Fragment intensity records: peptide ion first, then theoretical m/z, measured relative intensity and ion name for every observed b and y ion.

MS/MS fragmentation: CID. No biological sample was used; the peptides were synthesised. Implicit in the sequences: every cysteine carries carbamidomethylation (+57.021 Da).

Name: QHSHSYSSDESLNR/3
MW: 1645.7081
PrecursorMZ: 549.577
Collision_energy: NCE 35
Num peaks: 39
175.12 5 y1
201.63 1 y3^2
245.14 6 y4^2
266.12 3 b2
289.13 26 b5^2
289.16 26 y2
309.66 2 y5^2
353.16 18 b3
367.18 6 y6^2
370.66 8 b6^2
402.25 46 y3
410.69 21 y7^2
414.18 6 b7^2
454.21 13 y8^2
457.69 7 b8^2
489.28 100 y4
490.22 16 b4
515.20 15 b9^2
535.74 5 y9^2
577.25 2 b5
579.26 22 y10^2
579.73 22 b10^2
618.32 60 y5
623.24 9 b11^2
647.79 4 y11^2
679.78 6 b12^2
691.30 20 y12^2
733.35 40 y6
736.81 3 b13^2
740.31 2 b6
759.83 2 y13^2
820.38 34 y7
827.34 2 b7
907.41 42 y8
914.38 1 b8
1029.40 1 b9
1070.47 5 y9
1157.51 2 y10
1158.44 1 b10

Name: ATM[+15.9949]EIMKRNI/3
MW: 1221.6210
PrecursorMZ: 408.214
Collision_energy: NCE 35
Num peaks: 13
132.10 1 y1
173.09 8 b2
246.14 1 y2
320.13 1 b3
387.74 9 y6^2
402.25 32 y3
449.17 1 b4
525.78 100 y8^2
530.34 1 y4
546.27 4 b9^2
562.25 1 b5
576.30 15 y9^2
661.38 1 y5

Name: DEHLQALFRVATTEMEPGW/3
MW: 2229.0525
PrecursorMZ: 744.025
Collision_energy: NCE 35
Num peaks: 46
245.08 1 b2
248.11 1 b4^2
262.12 1 y2
312.14 1 b5^2
347.66 1 b6^2
359.17 18 y3
382.14 1 b3
404.20 1 b7^2
477.74 1 b8^2
488.21 1 y4
495.22 1 b4
555.79 1 b9^2
605.32 1 b10^2
619.25 1 y5
623.28 1 b5
638.80 1 y11^2
640.84 2 b11^2
691.36 1 b12^2
694.32 1 b6
712.34 1 y12^2
748.30 1 y6
768.88 1 y13^2
804.40 1 y14^2
806.41 4 b14^2
807.40 1 b7
849.34 1 y7
868.43 1 y15^2
871.93 5 b15^2
924.97 1 y16^2
936.45 100 b16^2
950.39 1 y8
954.47 1 b8
984.98 1 b17^2
1013.49 5 b18^2
1021.43 1 y9
1058.02 1 y18^2
1110.57 1 b9
1120.50 1 y10
1209.64 1 b10
1276.60 1 y11
1280.67 1 b11
1381.72 1 b12
1423.67 1 y12
1482.77 1 b13
1611.81 1 b14
1742.85 1 b15

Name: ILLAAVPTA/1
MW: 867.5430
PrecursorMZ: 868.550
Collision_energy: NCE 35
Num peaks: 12
288.16 1 y3
340.26 1 b3
387.22 3 y4
411.30 2 b4
458.26 1 y5
482.33 12 b5
529.30 1 y6
581.40 100 b6
642.38 2 y7
678.45 1 b7
755.47 1 y8
779.50 9 b8

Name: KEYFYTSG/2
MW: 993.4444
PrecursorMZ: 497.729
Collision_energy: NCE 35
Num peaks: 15
163.07 24 y2
258.14 2 b2
264.12 32 y3
366.17 1 b5^2
416.70 10 b6^2
421.21 18 b3
427.18 32 y4
460.21 23 b7^2
568.28 46 b4
574.25 15 y5
731.34 78 b5
737.31 7 y6
832.39 100 b6
866.36 1 y7
919.42 5 b7

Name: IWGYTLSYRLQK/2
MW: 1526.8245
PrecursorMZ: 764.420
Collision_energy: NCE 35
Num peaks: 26
275.17 3 y2
300.17 25 b2
357.19 21 b3
388.26 6 y3
454.27 4 y7^2
504.80 5 y8^2
520.26 10 b4
544.36 22 y4
586.33 11 y9^2
614.84 100 y10^2
621.30 15 b5
691.37 10 b11^2
707.42 89 y5
707.88 89 y11^2
734.39 23 b6
794.45 78 y6
821.42 3 b7
907.54 50 y7
984.48 3 b8
1008.58 83 y8
1140.58 19 b9
1171.65 15 y9
1228.67 96 y10
1253.67 16 b10
1381.73 23 b11
1414.75 1 y11

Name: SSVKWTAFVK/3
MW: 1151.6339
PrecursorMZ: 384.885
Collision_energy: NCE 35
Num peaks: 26
147.11 13 y1
175.07 18 b2
197.13 5 y3^2
201.62 1 b4^2
232.65 5 y4^2
246.18 5 y2
274.14 2 b3
283.17 5 y5^2
294.66 4 b5^2
345.18 10 b6^2
376.21 4 y6^2
393.25 32 y3
402.23 2 b4
440.26 12 y7^2
454.24 1 b8^2
464.29 24 y4
489.79 100 y8^2
503.77 21 b9^2
533.31 19 y9^2
565.33 6 y5
588.31 2 b5
689.36 5 b6
751.41 6 y6
760.40 3 b7
879.51 1 y7
907.47 1 b8